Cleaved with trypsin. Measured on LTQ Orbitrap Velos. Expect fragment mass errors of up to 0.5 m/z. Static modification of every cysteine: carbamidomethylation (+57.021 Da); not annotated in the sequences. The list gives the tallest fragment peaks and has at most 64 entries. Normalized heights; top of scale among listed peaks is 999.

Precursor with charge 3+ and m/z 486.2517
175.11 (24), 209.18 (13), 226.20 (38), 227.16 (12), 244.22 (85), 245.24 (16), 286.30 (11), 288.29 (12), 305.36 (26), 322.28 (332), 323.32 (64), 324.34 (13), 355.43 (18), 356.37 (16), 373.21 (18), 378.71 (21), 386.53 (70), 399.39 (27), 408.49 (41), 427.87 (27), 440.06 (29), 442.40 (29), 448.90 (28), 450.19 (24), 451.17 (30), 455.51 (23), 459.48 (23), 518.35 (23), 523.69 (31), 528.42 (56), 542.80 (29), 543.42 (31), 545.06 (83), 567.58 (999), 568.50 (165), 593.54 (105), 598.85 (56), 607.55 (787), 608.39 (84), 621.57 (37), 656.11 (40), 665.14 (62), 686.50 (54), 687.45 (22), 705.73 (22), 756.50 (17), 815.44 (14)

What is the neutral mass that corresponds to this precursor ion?
It comes to 1455.733 Da, via (m/z − 1.00728) × 3.

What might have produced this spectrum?
RESPSEERLEPK, almost certain

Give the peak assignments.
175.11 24 n/a
209.18 13 n/a
226.20 38 y2-H2O
227.16 12 n/a
244.22 85 y2
245.24 16 n/a
286.30 11 n/a
288.29 12 n/a
305.36 26 n/a
322.28 332 n/a
323.32 64 n/a
324.34 13 n/a
355.43 18 n/a
356.37 16 n/a
373.21 18 n/a
378.71 21 n/a
386.53 70 n/a
399.39 27 n/a
408.49 41 n/a
427.87 27 n/a
440.06 29 n/a
442.40 29 n/a
448.90 28 n/a
450.19 24 n/a
451.17 30 n/a
455.51 23 n/a
459.48 23 n/a
518.35 23 n/a
523.69 31 n/a
528.42 56 n/a
542.80 29 n/a
543.42 31 n/a
545.06 83 n/a
567.58 999 n/a
568.50 165 n/a
593.54 105 n/a
598.85 56 n/a
607.55 787 b10^2+
608.39 84 n/a
621.57 37 n/a
656.11 40 b11^2+
665.14 62 n/a
686.50 54 b6
687.45 22 b6 isotope
705.73 22 n/a
756.50 17 n/a
815.44 14 b7

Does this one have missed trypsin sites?
2 (after R1 and R8).

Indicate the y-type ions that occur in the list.
y2.

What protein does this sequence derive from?
Mitotic deacetylase-associated SANT domain protein (MIDEAS, Q6PJG2), residues 921 to 932.